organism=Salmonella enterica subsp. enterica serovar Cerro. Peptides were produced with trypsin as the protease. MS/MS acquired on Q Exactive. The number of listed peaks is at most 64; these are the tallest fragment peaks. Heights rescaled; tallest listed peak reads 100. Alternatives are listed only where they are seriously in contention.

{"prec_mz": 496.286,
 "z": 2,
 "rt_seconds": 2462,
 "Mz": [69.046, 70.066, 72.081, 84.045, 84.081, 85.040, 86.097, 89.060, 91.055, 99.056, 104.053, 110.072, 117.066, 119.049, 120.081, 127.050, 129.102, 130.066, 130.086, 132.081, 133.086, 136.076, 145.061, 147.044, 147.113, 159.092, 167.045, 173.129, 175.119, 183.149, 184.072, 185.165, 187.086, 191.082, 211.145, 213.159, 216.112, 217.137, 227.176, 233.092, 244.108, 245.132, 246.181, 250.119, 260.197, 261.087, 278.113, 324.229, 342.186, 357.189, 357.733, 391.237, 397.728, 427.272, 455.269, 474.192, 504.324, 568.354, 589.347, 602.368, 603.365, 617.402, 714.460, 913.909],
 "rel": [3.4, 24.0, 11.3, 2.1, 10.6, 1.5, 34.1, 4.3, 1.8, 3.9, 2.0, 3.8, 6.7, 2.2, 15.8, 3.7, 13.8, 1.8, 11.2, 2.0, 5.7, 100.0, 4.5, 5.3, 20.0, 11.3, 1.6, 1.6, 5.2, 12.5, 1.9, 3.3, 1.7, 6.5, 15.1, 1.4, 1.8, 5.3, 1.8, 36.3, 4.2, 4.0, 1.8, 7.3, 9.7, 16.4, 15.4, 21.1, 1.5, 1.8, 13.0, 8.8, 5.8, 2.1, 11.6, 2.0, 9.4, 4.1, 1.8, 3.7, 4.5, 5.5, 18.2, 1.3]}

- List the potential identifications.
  {"YNPLLMLK": 0.99}

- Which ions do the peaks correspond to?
  70.07,P immonium
84.08,K-NH3 immonium
86.10,L/I immonium
104.05,M immonium
129.10,y1-H2O
130.09,y1-NH3
136.08,Y immonium
147.11,y1
183.15,internal PL-CO
211.15,internal PL
217.14,internal LM-CO
227.18,internal LL
245.13,internal LM
250.12,a2
260.20,y2
261.09,b2-NH3
278.11,b2
324.23,internal PLL
357.73,y6^2
391.24,y3
455.27,internal PLLM
504.32,y4
568.35,internal PLLML
617.40,y5
714.46,y6